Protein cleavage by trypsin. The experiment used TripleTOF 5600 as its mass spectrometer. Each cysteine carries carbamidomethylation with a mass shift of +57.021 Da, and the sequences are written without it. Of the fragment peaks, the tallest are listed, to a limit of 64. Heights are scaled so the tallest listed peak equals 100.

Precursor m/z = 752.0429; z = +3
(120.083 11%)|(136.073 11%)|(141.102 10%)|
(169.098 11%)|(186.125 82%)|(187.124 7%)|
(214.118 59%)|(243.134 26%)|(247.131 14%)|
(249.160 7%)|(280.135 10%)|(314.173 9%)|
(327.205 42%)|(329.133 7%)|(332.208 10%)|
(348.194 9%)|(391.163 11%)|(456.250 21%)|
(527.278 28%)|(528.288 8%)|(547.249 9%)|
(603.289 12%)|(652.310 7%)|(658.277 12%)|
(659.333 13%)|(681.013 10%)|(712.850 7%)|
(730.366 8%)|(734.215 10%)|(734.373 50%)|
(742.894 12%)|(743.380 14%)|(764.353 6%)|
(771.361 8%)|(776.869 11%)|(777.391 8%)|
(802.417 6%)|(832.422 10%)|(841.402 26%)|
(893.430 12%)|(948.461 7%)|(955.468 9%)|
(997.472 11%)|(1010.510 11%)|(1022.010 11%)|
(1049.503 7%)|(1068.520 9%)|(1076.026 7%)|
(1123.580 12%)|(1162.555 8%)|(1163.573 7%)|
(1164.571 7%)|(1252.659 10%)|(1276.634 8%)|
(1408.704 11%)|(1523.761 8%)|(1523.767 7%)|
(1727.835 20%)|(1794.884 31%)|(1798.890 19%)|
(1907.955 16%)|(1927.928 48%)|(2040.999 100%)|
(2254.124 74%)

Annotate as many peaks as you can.
247.131 y2 +ID, 802.417 y7, 1010.510 y9 +HA, 1123.580 y10 +I, 1408.704 y13 +GVE, 1727.835 y16 +GFD, 1798.890 y17 +A, 1927.928 y18 +E, 2040.999 y19 +I, 681.013 y19+++, 214.118 b2 +NV, 327.205 b3 +I, 456.250 b4 +E, 527.278 b5 +A, 1523.761 b15, 955.468 y18-H2O++, 186.125 a2, 2254.124 precursor, 243.134 int(IE), 314.173 int(IEA), 348.194 int(AYL), 391.163 int(AGFD), 120.083 immonium F, 136.073 immonium Y

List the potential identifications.
* NVIEAGFDGVEIHAAHAYLID (prob. 0.99)